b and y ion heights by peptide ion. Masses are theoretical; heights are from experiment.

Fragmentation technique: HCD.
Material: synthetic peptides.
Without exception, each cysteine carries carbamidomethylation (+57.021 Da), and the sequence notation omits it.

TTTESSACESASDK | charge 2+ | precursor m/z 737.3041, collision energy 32
147.113 ... 50 <y1>
203.103 ... 450 <b2>
262.140 ... 70 <y2>
304.150 ... 30 <b3>
349.172 ... 150 <y3>
420.209 ... 100 <y4>
433.193 ... 40 <b4>
434.179 ... 10 <y8^2+>
507.241 ... 230 <y5>
520.225 ... 20 <b5>
521.211 ... 20 <y10^2+>
585.733 ... 10 <y11^2+>
636.284 ... 170 <y6>
678.294 ... 10 <b7>
796.314 ... 360 <y7>
867.351 ... 370 <y8>
954.383 ... 519 <y9>
1041.415 ... 999 <y10>
1170.458 ... 320 <y11>
1271.506 ... 410 <y12>
1372.553 ... 10 <y13>

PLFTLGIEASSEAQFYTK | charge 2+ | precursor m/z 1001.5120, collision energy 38
147.113 ... 170 <y1>
211.144 ... 999 <b2>
248.160 ... 260 <y2>
358.213 ... 320 <b3>
411.224 ... 240 <y3>
459.260 ... 240 <b4>
558.292 ... 290 <y4>
572.344 ... 40 <b5>
629.366 ... 40 <b6>
686.351 ... 130 <y5>
757.388 ... 210 <y6>
973.463 ... 50 <y8>
1060.495 ... 110 <y9>
1131.532 ... 140 <y10>
1260.574 ... 110 <y11>
1373.658 ... 50 <y12>
1430.680 ... 90 <y13>

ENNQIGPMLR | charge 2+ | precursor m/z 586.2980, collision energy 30
175.119 ... 80 <y1>
244.093 ... 60 <b2>
288.203 ... 30 <y2>
358.136 ... 40 <b3>
486.194 ... 70 <b4>
516.296 ... 180 <y4>
573.318 ... 999 <y5>
599.278 ... 20 <b5>
686.402 ... 360 <y6>
814.460 ... 100 <y7>
928.503 ... 120 <y8>

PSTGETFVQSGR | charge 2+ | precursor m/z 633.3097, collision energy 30
175.119 ... 38 <y1>
185.092 ... 471 <b2>
232.140 ... 57 <y2>
286.140 ... 113 <b3>
319.172 ... 189 <y3>
343.161 ... 57 <b4>
447.231 ... 320 <y4>
472.204 ... 189 <b5>
541.267 ... 38 <y10^2+>
546.299 ... 377 <y5>
573.251 ... 57 <b6>
584.783 ... 19 <y11^2+>
693.368 ... 490 <y6>
720.320 ... 38 <b7>
794.416 ... 811 <y7>
819.388 ... 38 <b8>
923.458 ... 264 <y8>
947.447 ... 38 <b9>
980.480 ... 811 <y9>
1081.527 ... 999 <y10>
1091.500 ... 38 <b11>
1168.559 ... 867 <y11>

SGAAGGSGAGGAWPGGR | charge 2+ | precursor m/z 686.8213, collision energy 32
145.061 ... 140 <b2>
175.119 ... 40 <y1>
216.098 ... 559 <b3>
232.140 ... 20 <y2>
287.135 ... 100 <b4>
289.162 ... 70 <y3>
344.156 ... 50 <b5>
386.215 ... 999 <y4>
401.178 ... 60 <b6>
488.210 ... 20 <b7>
543.757 ... 10 <y13^2+>
545.231 ... 20 <b8>
572.294 ... 230 <y5>
579.276 ... 10 <y14^2+>
616.269 ... 30 <b9>
643.331 ... 80 <y6>
673.290 ... 20 <b10>
700.353 ... 160 <y7>
730.311 ... 20 <b11>
757.374 ... 579 <y8>
801.349 ... 30 <b12>
828.411 ... 180 <y9>
885.433 ... 420 <y10>
972.465 ... 260 <y11>
987.428 ... 20 <b13>
1029.486 ... 300 <y12>
1086.508 ... 549 <y13>
1157.545 ... 90 <y14>

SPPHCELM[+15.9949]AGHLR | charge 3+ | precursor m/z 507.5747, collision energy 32
175.119 ... 180 <y1>
185.092 ... 350 <b2>
213.135 ... 70 <y3^2+>
241.645 ... 60 <y4^2+>
277.164 ... 70 <y5^2+>
282.145 ... 30 <b3>
288.203 ... 100 <y2>
350.682 ... 120 <y6^2+>
354.642 ... 60 <b6^2+>
407.224 ... 60 <y7^2+>
411.184 ... 90 <b7^2+>
419.204 ... 50 <b4>
425.262 ... 130 <y3>
471.745 ... 10 <y8^2+>
482.283 ... 430 <y4>
484.702 ... 60 <b8^2+>
551.760 ... 90 <y9^2+>
553.320 ... 699 <y5>
617.261 ... 30 <b11^2+>
620.290 ... 529 <y10^2+>
668.816 ... 999 <y11^2+>
700.356 ... 190 <y6>
708.277 ... 130 <b6>
717.342 ... 60 <y12^2+>
813.440 ... 60 <y7>
821.361 ... 100 <b7>
942.483 ... 80 <y8>
1102.513 ... 220 <y9>